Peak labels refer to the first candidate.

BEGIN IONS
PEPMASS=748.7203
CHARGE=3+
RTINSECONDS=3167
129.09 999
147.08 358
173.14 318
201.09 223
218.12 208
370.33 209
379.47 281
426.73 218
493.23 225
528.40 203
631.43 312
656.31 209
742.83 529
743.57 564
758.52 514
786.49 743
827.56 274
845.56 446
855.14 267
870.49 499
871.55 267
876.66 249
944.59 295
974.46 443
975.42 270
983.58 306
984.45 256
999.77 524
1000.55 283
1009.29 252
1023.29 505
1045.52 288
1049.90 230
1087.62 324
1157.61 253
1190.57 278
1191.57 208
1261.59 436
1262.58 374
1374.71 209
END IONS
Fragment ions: 129.09 (y1-H2O), 147.08 (y1), 201.09 (y2-NH3 or b4 2+), 218.12 (y2), 370.33 (b7-H2O 2+), 379.47 (b7 2+), 426.73 (b8-H2O 2+), 493.23 (y4), 631.43 (y11 2+), 656.31 (b6), 742.83 (precursor-H2O 3+), 758.52 (y6), 845.56 (y7), 870.49 (b8), 871.55 (b8 iso1), 876.66 (b16 2+), 974.46 (y8), 975.42 (y8 iso1), 983.58 (b9), 1009.29 (y18 2+), 1087.62 (y9), 1157.61 (b11), 1190.57 (y10), 1191.57 (y10 iso1), 1261.59 (y11), 1262.58 (y11 iso1), 1374.71 (y12)
Top hit: KVDGQQTIIACIESHQFQAK
Reliability: near certain, 99%
Not ruled out: -
Modifications: none | Elemental formula: C97H158N28O31S | Precursor error: +1.0 ppm | Share of listed intensity explained: 66% | Backbone bonds with an ion: 13 of 19 | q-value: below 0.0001 | From protein: F-actin-capping protein subunit alpha-2 (Capza2, P47754) | Residues: 147-166 | Protein's organism: Mus musculus | Residues the ladder does not order: K1-V2, D3-Q6, H15-Q16, F17-Q18

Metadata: The sample was obtained from Mus musculus. Nuclear extracts, anti-FLAG M2 magnetic bead IP, on-bead trypsin/LysC digestion, C18 StageTip desalting; nano-LC on 50 cm C18 column, 100 min gradient, Orbitrap Fusion with HCD fragmentation and ion trap MS2; label-free quantification. Recorded for this sample: strain: TX1072 female embryonic stem cell line or derived clone; material: embryonic stem cell nuclear extract; extract: anti-FLAG immunoprecipitation, on-bead digest. Protease used: trypsin. Instrument = Orbitrap Fusion; fragmentation = HCD. Fragment masses are of low resolution, good to about 0.5 m/z.